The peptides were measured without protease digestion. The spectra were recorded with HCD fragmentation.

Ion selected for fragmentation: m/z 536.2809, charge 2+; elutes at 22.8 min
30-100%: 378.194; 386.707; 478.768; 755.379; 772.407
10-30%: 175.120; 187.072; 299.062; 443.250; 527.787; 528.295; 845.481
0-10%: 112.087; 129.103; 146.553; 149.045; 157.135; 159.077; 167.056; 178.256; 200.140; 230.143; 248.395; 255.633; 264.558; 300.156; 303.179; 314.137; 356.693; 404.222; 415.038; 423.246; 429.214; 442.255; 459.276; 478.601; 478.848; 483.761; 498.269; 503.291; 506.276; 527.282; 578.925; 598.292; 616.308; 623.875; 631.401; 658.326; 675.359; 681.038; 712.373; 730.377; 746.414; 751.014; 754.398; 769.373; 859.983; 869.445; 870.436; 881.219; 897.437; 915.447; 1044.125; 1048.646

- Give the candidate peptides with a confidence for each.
  DAIPSERQR 99%

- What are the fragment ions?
  112.09 -> R-NH3 immonium, 159.08 -> a2, 175.12 -> y1, 187.07 -> b2, 300.16 -> b3, 303.18 -> y2, 314.14 -> int. PSE, 378.19 -> y6-NH3 2+, 386.71 -> y6 2+, 442.26 -> y3-NH3, 443.25 -> y7 2+, 459.28 -> y3, 478.77 -> y8 2+, 527.28 -> prec-H2O 2+, 598.29 -> int. PSERQ, 658.33 -> y5-NH3, 675.36 -> y5, 754.40 -> y6-H2O, 755.38 -> y6-NH3, 772.41 -> y6, 869.45 -> a8, 897.44 -> b8